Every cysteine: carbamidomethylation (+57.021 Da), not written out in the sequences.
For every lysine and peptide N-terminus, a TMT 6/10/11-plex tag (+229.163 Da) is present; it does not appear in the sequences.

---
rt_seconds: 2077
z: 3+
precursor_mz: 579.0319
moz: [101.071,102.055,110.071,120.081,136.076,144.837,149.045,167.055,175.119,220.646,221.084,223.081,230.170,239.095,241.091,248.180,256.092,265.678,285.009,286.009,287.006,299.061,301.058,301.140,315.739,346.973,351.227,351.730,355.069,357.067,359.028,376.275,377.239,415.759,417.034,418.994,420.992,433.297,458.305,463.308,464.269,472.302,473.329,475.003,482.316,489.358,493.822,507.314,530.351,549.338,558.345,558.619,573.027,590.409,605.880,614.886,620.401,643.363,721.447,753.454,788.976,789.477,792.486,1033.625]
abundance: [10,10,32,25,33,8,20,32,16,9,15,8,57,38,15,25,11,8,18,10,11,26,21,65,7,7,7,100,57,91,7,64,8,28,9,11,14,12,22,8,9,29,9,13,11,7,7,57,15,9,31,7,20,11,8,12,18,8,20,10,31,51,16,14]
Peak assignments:
y1+ 376.275
y2+ 507.314
y3+ 620.401
y4+ 721.447
y5+ 792.486
y7+ 1033.625
b2++ 351.730
b3++ 415.759
b4++ 472.302
b6++ 558.345
b7++ 614.886
b6-H2O++ 549.338
b7-H2O++ 605.880
precursor-H2O+++ 573.027
imm Q 101.071
intact tag 230.170
Assignment: KN(deam)QLATIMK (99%)
Modified residues: deamidation on N2
Chemical formula: C69[13C]12H142N15[15N]3O20S
Monoisotopic mass: 1734.0682 Da
Cleavages seen: 7 of 8
Precursor neutral mass: 1734.074 Da
Residues the ladder does not order: K1-N2

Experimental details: The sample derives from Oceanidesulfovibrio marinus. Recorded for this sample: run type: fraction series; strain: CS1; material: cells. Enzyme: trypsin. Mass spectrometer: Q Exactive Plus. Fragmentation method: HCD.